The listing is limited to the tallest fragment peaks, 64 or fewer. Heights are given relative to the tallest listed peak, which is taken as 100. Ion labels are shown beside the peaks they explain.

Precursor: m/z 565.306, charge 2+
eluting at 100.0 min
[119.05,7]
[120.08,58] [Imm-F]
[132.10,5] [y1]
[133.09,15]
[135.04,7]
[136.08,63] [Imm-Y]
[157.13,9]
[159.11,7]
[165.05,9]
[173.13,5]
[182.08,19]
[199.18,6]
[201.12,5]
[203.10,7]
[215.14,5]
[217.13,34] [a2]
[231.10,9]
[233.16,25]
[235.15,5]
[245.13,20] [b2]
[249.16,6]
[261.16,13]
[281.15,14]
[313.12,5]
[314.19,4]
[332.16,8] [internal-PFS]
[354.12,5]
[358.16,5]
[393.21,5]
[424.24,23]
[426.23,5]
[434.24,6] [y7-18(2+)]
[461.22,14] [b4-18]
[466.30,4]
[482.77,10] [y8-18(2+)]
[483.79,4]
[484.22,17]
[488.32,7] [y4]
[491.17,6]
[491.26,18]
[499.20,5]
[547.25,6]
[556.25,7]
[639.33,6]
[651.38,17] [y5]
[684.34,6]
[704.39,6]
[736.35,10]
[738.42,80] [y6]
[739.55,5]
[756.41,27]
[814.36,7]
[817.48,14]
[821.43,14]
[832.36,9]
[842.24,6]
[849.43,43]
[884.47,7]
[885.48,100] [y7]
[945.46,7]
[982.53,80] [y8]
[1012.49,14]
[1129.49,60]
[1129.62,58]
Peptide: FPFSYTRVL
Est. probability: 0.99
Formula: C56H80N12O13 | Matched intensity: 46% | Backbone bonds with an ion: 6 of 8 | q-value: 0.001 | Source protein: BAR/IMD domain-containing adapter protein 2 (BAIAP2, Q9UQB8) | Measured neutral mass: 1128.597 Da

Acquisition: Source species: Homo sapiens. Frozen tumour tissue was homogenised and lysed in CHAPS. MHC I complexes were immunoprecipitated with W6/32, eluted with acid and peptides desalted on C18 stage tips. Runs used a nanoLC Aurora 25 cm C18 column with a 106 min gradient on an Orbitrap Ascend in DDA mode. Recorded for this sample: material: primary tumor tissue (rectum); clinical group: rectum adenocarcinoma; extract: HLA class I peptides (W6/32 immunoprecipitation). Protease treatment was omitted before the peptides were measured. The instrument in this experiment was Orbitrap Ascend.